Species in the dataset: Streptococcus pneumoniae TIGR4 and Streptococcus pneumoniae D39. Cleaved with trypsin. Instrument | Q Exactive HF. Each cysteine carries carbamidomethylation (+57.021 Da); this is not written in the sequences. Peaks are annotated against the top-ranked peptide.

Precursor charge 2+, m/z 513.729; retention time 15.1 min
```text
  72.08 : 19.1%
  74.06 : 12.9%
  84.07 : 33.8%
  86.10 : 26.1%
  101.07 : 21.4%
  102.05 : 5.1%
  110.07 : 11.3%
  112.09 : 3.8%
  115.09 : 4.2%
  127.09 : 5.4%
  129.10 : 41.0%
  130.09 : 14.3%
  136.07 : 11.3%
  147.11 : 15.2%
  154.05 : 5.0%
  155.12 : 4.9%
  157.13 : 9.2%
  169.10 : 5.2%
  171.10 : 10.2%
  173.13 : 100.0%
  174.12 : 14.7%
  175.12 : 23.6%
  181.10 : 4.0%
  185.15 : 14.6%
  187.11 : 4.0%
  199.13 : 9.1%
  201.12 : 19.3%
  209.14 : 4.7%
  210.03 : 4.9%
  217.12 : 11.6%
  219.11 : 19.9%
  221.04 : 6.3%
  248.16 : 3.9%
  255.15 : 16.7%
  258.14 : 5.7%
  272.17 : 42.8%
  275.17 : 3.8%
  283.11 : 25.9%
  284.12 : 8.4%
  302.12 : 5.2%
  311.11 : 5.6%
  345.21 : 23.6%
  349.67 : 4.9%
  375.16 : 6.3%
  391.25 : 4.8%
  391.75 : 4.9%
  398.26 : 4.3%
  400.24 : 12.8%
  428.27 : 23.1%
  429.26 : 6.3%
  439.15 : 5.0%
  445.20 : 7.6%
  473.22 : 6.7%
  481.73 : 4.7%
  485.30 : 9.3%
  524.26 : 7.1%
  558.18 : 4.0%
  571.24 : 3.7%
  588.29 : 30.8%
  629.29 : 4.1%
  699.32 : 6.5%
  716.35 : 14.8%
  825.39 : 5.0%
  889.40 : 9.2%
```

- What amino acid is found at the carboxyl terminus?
  R, arginine.

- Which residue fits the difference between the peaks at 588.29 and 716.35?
  The gap amounts to 128.06; the matching residue is glutamine (Q) at residue mass 128.06.

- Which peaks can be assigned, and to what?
  72.08,V immonium
101.07,Q immonium
112.09,R-17 immonium
136.07,Y immonium
175.12,y1
255.15,y2-17
272.17,y2
283.11,a2
311.11,b2
375.16,b3-64
481.73,precursor-64^2+
588.29,y5
699.32,y6-17
716.35,y6

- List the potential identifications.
  M[Oxidation]YQCGVPR
P(correct): 99%

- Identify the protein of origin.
  DNA-directed RNA polymerase subunit beta' (rpoC, Q04IK7, Streptococcus pneumoniae), residues 353 to 360.